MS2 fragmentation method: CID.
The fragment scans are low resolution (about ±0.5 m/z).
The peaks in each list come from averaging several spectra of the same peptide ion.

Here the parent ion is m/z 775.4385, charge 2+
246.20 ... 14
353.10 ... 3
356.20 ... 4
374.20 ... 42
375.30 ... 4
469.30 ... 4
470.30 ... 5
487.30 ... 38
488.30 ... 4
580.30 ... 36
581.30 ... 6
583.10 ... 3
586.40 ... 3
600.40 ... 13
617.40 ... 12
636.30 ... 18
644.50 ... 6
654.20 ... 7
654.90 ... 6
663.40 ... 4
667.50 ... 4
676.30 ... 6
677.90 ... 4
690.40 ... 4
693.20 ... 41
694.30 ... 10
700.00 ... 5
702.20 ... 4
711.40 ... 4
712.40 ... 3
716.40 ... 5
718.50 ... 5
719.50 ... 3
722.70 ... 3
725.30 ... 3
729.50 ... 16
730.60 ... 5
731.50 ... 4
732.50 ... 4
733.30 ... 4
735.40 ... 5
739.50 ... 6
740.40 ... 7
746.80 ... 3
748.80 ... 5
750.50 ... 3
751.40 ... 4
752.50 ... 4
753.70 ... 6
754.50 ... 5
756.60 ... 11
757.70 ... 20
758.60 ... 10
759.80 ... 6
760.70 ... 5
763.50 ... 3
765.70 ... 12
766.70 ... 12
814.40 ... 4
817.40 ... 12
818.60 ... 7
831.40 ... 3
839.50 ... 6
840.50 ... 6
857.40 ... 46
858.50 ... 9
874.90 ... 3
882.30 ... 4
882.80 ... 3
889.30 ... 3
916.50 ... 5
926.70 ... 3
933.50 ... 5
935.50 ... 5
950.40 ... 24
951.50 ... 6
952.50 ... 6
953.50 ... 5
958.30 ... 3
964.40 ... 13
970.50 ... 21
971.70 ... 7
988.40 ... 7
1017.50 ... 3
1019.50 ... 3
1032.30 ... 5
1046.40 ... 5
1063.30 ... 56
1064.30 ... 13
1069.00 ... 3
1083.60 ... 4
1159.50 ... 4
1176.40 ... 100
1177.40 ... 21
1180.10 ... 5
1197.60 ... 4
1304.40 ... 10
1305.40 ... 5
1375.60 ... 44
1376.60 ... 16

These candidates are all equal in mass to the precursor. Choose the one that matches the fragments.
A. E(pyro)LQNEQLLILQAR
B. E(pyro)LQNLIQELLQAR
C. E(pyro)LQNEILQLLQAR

Choice B (E(pyro)LQNLIQELLQAR). Tally of matched b and y ions: 14 for A, 19 for B and 14 for C.

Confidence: 99%
Fragment matches:
246.20: y2
353.10: b3
374.20: y3
375.30: y3 13C
469.30: y4-H2O
470.30: y4-NH3
487.30: y4
488.30: y4 13C
580.30: b5
581.30: b5 13C
600.40: y5
676.30: b6-NH3
693.20: b6
694.30: b6 13C
729.50: y6
730.60: y6 13C
766.70: parent-H2O++
839.50: y7-H2O
857.40: y7
858.50: y7 13C
933.50: b8-NH3
950.40: b8
951.50: b8 13C
970.50: y8
1046.40: b9-NH3
1063.30: b9
1064.30: b9 13C
1083.60: y9
1159.50: b10-NH3
1176.40: b10
1177.40: b10 13C
1197.60: y10
1375.60: b12
1376.60: b12 13C